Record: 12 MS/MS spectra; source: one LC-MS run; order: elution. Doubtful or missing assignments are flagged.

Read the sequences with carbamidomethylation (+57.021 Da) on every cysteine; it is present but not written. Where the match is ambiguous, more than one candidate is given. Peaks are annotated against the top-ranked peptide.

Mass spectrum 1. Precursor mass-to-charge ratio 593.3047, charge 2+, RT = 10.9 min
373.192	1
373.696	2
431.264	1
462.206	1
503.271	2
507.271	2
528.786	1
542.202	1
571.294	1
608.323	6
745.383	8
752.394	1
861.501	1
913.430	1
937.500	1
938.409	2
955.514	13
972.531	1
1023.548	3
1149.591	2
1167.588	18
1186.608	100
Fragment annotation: y6++ (373.192) | y4+ (507.271) | y9++ (528.786) | y5+ (608.323) | y6+ (745.383) | y8-H2O+ (937.500) | y8+ (955.514)
Match: ETPIHTFQGR - very likely, 95%
Mods: none; Molecular formula: C52H80N16O16; Error: +0.9 ppm; Residues whose order the peaks leave open: P3-I4, F7-R10

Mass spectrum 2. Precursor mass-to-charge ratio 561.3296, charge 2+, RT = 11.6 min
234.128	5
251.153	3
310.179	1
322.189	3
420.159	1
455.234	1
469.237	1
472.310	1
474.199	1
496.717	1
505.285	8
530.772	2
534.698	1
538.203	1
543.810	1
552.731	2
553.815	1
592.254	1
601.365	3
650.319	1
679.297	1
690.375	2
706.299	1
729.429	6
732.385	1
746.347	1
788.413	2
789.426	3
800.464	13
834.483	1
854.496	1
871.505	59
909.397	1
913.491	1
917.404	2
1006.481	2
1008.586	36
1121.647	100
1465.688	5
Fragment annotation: b2+ (251.153) | b3+ (322.189) | y5+ (601.365) | b6+ (650.319) | y6+ (729.429) | y7+ (800.464) | y8+ (871.505) | precursor+ (1121.647)
Match: IHAAQEAILR - likely, 80%; or something else - long shot, 20%

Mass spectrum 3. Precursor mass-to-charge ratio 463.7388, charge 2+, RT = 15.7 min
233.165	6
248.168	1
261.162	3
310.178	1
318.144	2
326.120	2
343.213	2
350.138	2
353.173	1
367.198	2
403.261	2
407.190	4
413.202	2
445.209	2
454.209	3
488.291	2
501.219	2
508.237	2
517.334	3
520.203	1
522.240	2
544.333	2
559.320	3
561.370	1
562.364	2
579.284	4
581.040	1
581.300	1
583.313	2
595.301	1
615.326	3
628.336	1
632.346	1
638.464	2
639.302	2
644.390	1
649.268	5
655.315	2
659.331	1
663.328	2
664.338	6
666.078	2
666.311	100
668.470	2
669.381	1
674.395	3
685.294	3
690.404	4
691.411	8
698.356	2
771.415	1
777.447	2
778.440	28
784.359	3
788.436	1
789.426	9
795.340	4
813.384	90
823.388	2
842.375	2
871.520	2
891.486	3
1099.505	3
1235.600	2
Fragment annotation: a2+ (233.165) | b2+ (261.162) | y2+ (310.178) | internal PGY (318.144) | internal FSD (350.138) | y3+ (367.198) | y7++ (407.190) | b4-H2O+ (445.209) | y5+ (579.284) | y6+ (666.311) | y7+ (813.384)
Match: LFSDPGYK - toss-up, 55%; or something else - toss-up, 45%

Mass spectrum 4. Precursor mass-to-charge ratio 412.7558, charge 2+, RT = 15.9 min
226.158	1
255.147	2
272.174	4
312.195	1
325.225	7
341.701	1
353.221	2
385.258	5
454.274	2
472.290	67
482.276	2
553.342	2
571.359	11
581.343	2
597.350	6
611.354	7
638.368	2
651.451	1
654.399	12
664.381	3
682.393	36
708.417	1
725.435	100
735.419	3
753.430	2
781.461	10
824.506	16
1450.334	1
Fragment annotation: y2-NH3+ (255.147) | y2+ (272.174) | a3+ (325.225) | b3+ (353.221) | y3+ (385.258) | y4+ (472.290) | b5+ (553.342) | precursor+ (824.506)
Match: [Gln->pyro-Glu]-QIKSIPR - toss-up, 50%; or something else - toss-up, 50%

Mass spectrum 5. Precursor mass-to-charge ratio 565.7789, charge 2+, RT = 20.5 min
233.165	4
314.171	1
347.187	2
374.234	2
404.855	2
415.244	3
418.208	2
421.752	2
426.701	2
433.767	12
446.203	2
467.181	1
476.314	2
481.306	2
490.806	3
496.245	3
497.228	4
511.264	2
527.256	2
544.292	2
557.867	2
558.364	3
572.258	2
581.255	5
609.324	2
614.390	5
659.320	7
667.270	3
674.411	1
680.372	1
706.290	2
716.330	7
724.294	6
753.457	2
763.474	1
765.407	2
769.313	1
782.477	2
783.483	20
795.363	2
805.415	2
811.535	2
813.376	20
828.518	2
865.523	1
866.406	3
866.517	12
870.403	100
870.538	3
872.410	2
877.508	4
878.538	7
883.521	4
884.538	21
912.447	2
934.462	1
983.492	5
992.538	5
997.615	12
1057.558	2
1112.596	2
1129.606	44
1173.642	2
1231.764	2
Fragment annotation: a2+ (233.165) | b4+ (415.244) | y8-H2O++ (426.701) | y4+ (496.245) | y5+ (659.320) | y6+ (716.330) | y7-H2O+ (795.363) | y7+ (813.376) | y8+ (870.403) | y9+ (983.492)
Match: FIGPGYAYDK - very likely, 90%
Mods: none; Molecular formula: C55H75N11O15; Error: -1.0 ppm; Residues whose order the peaks leave open: A7-K10

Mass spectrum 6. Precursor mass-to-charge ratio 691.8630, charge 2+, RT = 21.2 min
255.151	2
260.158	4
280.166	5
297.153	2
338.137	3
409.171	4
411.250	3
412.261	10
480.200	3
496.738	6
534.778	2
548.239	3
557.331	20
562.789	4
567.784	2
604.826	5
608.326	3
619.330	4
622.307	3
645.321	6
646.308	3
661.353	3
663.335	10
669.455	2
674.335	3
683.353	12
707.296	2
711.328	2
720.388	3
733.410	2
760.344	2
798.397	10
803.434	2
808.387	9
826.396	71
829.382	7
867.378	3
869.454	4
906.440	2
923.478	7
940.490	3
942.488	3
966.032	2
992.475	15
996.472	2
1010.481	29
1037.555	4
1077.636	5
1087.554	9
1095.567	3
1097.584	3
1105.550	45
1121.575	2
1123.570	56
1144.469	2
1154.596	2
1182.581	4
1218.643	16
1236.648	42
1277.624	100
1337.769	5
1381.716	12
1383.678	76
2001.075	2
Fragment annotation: none
Match: unassigned

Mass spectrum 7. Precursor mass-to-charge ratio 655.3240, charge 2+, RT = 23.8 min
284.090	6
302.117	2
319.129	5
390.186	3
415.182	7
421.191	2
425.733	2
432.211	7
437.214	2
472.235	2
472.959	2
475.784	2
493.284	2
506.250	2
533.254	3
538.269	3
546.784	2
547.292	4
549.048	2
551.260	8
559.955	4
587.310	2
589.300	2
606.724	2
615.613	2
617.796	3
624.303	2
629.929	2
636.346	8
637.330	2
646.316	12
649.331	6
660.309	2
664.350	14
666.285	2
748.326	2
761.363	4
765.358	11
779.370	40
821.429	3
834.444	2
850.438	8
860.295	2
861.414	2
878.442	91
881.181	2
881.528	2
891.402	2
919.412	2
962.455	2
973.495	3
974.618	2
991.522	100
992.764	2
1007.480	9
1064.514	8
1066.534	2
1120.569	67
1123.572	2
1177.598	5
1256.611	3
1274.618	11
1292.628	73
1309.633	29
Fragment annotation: none
Match: unidentified

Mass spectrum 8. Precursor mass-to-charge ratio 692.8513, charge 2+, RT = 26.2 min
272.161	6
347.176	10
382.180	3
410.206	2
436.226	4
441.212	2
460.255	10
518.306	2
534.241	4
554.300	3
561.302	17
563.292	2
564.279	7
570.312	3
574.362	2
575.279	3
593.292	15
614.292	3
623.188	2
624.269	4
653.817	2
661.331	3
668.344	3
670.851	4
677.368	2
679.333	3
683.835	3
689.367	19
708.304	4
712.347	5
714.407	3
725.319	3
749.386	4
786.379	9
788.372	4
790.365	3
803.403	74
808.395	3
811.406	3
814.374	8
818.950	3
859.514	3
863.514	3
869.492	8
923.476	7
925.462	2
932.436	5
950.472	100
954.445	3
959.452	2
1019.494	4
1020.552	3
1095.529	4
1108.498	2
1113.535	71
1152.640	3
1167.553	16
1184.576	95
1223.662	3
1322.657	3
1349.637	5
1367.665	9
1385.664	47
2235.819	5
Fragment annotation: none
Match: none found

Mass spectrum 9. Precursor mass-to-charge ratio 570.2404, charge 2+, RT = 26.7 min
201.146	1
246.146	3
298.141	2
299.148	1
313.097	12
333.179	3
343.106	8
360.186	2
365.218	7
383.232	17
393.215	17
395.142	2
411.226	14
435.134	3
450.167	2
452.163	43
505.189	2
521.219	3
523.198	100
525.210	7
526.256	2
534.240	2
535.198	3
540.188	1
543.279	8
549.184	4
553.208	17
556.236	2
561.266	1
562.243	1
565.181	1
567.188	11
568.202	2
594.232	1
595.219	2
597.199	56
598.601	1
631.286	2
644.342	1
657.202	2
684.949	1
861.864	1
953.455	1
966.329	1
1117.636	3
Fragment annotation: none
Match: no reliable match

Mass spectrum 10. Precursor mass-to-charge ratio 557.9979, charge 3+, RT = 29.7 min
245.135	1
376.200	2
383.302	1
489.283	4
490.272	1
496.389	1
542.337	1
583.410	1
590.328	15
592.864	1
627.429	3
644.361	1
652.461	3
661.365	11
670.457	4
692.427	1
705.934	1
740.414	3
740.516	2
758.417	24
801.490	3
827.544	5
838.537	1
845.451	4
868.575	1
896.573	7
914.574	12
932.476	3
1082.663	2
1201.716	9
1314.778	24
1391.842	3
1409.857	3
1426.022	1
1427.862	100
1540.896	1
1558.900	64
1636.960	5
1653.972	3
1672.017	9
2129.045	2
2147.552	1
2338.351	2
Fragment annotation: none
Match: no reliable match

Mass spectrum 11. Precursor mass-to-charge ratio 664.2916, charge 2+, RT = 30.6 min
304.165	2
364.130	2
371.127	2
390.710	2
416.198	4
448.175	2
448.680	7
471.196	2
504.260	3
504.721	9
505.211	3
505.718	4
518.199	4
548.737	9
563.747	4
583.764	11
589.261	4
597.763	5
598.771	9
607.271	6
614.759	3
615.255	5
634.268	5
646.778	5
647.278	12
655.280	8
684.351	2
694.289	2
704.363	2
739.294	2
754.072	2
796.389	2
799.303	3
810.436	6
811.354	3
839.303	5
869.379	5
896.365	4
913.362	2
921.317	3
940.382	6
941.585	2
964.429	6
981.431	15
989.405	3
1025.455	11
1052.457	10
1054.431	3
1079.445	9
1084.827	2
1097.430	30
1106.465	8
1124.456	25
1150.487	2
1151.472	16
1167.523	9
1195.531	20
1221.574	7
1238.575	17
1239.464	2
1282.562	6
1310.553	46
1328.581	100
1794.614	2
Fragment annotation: none
Match: unidentified

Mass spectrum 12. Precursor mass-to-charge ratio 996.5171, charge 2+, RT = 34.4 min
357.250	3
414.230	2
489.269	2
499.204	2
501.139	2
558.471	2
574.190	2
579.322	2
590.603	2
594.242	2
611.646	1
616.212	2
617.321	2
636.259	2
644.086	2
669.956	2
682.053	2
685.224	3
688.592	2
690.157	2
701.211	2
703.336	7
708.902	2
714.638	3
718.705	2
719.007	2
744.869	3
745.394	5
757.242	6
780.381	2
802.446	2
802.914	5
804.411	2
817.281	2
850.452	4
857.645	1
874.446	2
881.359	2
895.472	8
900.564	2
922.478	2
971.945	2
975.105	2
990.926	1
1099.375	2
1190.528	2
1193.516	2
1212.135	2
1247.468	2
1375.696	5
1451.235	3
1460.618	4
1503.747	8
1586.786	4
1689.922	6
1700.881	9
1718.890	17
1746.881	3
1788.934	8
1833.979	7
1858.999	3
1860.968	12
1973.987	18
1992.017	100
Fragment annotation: none
Match: unknown

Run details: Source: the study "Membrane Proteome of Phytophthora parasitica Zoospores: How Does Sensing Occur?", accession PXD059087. Species of origin: Phytophthora nicotianae. Digestion of the proteins employed trypsin. Note that the instrument was timsTOF Pro.